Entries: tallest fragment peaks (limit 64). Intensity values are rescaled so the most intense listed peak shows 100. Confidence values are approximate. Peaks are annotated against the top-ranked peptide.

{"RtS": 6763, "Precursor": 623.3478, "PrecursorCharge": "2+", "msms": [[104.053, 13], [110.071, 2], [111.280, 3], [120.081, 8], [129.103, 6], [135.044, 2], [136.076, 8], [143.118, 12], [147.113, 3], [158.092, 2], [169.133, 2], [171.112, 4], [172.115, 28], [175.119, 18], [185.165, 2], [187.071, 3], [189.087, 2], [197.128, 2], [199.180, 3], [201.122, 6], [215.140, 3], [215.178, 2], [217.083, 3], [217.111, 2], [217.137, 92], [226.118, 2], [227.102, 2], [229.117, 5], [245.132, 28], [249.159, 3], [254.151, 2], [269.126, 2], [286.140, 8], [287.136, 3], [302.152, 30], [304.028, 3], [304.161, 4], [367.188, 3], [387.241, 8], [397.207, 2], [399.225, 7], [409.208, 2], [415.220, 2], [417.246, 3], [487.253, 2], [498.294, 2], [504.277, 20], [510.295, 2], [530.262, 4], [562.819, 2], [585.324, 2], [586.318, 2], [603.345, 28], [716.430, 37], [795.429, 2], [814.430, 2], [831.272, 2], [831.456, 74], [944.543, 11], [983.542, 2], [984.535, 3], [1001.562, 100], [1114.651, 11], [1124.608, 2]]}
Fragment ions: 1001.562 y9; 217.137 a2; 831.456 y7; 716.430 y6; 302.152 b3; 603.345 y5; 245.132 b2; 504.277 y4; 175.119 y1; 104.053 Imm-M; 143.118 int. LG-CO; 1114.651 y10; 944.543 y8; 286.140 int. GID; 399.225 int. LGID; 201.122 int. SI; 229.117 int. ID; 171.112 int. LG; 304.161 y2; 530.262 b5; 287.136 y2-NH3; 417.246 y3; 984.535 y9-NH3; 487.253 y4-NH3; 586.318 y5-NH3; 814.430 y7-NH3; 415.220 int. DIVS; 983.542 y9-H2O; 158.092 y1-NH3
Putative IDs:
- MLGIDIVSIER: 0.99
Modified residues: none
Monoisotopic mass: 1244.6799 Da
Intensity explained: 81%
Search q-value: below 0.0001
From protein: Holo-[acyl-carrier-protein] synthase (acpS, A0AAI8MLG7)
Location: 1-11
Residues whose order the peaks leave open: none

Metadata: The biological source of the sample is Helicobacter cinaedi CCUG 18818 = ATCC BAA-847. Bacterial cells lysed in SDS/urea, reduced with DTT, alkylated with iodoacetamide, trypsin digested, StageTip desalted; nanoLC on 50 cm C18 column, Q Exactive HF-X DDA top-15 HCD; Mascot and X! Tandem search. Conditions of this sample: strain: ATCC BAA-847. Digestion: trypsin.